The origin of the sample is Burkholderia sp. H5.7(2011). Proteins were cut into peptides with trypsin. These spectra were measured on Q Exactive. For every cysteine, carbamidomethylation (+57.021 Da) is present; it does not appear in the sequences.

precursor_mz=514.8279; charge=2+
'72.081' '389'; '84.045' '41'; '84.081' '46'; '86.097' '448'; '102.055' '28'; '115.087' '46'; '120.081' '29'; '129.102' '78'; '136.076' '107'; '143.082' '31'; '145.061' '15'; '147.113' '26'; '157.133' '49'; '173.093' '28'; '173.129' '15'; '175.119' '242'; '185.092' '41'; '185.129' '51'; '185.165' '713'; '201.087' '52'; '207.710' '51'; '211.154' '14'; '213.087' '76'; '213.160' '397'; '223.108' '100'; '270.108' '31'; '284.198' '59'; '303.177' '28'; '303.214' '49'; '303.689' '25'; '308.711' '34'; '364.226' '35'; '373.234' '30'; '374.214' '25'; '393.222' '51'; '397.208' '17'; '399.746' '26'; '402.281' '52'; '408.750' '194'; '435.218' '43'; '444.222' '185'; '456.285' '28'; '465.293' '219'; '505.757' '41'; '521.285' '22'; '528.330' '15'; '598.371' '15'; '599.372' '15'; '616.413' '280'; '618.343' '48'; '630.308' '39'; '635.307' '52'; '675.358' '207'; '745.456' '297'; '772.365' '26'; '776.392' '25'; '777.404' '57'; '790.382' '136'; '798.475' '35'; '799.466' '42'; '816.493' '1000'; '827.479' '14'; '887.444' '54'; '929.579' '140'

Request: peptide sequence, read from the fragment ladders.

The precursor sits at m/z 514.8279 with charge 2+, so the neutral mass is 1027.641 Da.

y series, read from the C-terminus, beginning at water plus a proton (19.018):
y1 175.119: +156.101 = R
y2 303.214: +128.095 = K
y3 402.281: +99.067 = V
y5 616.413: +214.132 = a gap that may be L/I + T (this step gives no order)
y6 745.456: +129.043 = E
y7 816.493: +71.037 = A
y8 929.579: +113.086 = L/I
The whole peptide (MH+) lies 99.07 above the last y ion, matching V

Stepping through the b ions from the N-terminus, beginning from a proton (1.007):
b2 213.160: +212.153 = a gap that may be L/I + V (this step gives no order)
b3 284.198: +71.038 = A

That gives VLAE{214.132}VKR; these steps do not settle the rest. L is written for L/I.

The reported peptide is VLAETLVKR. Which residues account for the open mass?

The gap of 214.132 is TL, calculated 214.132.
The whole peptide comes to 1027.639 Da, against 1027.641 measured.

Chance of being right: 99%
Ions assigned:
* 175.119 = y1
* 303.214 = y2
* 402.281 = y3
* 616.413 = y5
* 308.711 = y5^2
* 745.456 = y6
* 373.234 = y6^2
* 816.493 = y7
* 408.750 = y7^2
* 929.579 = y8
* 465.293 = y8^2
* 213.160 = b2
* 284.198 = b3
* 364.226 = y6-H2O^2
* 798.475 = y7-H2O
* 799.466 = y7-NH3
* 399.746 = y7-H2O^2
* 456.285 = y8-H2O^2
* 185.165 = a2
* 157.133 = int(LA-CO)
* 173.093 = int(AE-CO)
* 185.129 = int(LA)
* 201.087 = int(AE)
* 72.081 = immonium V
* 84.045 = immonium E-H2O
* 84.081 = immonium K-NH3
* 86.097 = immonium L/I
* 102.055 = immonium E
Probable second peptide in the scan: AAPDGPFAGAR, charge 2, m/z 515.26; its peaks: b2 143.082, y3 303.177, y4 374.214, y5 521.285, y7 675.358, y8 790.382